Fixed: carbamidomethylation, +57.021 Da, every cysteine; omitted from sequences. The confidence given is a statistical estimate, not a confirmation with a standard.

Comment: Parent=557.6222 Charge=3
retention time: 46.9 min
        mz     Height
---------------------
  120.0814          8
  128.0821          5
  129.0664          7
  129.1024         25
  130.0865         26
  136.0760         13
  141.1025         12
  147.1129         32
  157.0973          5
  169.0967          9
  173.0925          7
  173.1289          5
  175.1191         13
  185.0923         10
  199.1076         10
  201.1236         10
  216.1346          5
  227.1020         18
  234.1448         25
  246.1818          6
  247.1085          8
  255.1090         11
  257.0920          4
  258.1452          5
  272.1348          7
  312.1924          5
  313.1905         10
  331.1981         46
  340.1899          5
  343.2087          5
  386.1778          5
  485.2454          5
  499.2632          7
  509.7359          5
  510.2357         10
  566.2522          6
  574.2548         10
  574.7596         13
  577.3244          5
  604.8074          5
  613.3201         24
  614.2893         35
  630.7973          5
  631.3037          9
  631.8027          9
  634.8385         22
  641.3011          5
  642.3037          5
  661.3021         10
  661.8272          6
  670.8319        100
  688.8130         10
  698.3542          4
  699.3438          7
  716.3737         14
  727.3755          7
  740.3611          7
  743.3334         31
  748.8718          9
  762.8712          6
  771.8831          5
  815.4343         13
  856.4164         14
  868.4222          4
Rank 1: DRINDELVNRDPSK
Estimated confidence: secure, 99%
Theoretical neutral mass: 1669.8384 Da
Backbone bonds with an ion: 10 of 13
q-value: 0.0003
Source protein: Disks large homolog 1 (dlg-1, G5ECY0)
Residues: 780-793
Protein's organism: Caenorhabditis elegans
Residues the ladder does not order: D1-R2, I3-N4, N9-R10
What each peak is: 670.8319 b11 2+, 331.1981 y3, 614.2893 b5, 147.1129 y1, 743.3334 b6, 130.0865 y1-NH3, 129.1024 y1-H2O, 234.1448 y2, 613.3201 b10 2+, 716.3737 y6, 856.4164 b7, 815.4343 y7, 255.1090 b2-NH3, 185.0923 internal PS, 313.1905 y3-H2O, 499.2632 b4, 699.3438 y6-NH3, 272.1348 b2, 762.8712 b13 2+, 661.8272 b11-H2O 2+, 157.0973 y3-H2O 2+, 216.1346 y2-H2O, 485.2454 internal VNRD, 386.1778 internal NRD, 604.8074 b10-NH3 2+, 698.3542 y6-H2O

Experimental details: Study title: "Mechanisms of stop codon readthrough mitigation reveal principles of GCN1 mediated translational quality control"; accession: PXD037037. The study covers Caenorhabditis elegans and Homo sapiens. Proteins were cut into peptides with trypsin. Tandem mass spectra were obtained on Q Exactive HF by means of HCD fragmentation.